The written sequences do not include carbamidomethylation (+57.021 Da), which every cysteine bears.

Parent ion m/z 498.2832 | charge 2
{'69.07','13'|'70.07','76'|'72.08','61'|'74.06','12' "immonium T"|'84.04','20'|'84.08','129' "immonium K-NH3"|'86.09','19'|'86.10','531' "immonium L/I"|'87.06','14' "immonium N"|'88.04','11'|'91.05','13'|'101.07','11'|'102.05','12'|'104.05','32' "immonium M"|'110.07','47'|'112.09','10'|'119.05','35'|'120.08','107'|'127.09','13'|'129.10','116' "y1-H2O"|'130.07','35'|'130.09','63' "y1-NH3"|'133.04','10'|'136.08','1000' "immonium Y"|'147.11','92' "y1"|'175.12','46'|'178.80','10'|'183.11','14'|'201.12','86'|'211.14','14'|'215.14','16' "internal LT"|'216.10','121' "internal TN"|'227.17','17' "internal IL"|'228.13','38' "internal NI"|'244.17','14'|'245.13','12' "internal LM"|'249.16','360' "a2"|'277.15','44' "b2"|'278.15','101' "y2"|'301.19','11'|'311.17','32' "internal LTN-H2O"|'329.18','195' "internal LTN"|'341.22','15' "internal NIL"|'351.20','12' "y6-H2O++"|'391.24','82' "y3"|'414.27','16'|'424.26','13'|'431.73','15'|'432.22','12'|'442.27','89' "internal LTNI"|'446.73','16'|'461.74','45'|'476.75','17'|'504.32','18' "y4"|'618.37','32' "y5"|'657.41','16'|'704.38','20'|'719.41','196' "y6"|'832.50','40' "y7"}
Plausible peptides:
1) YLTNILMK 99%
Modified residues: none; Calculated monoisotopic mass: 994.5521 Da; Share of listed intensity explained: 80%; Cleavages seen: 7 of 7; Organism: Dreissena polymorpha; Neutral mass: 994.552 Da; Order not shown by the fragments: none

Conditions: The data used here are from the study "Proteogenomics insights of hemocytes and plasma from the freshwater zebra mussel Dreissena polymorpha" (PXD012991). The sample originates from Dreissena polymorpha. The proteins were cleaved with trypsin. Instrument: Q Exactive.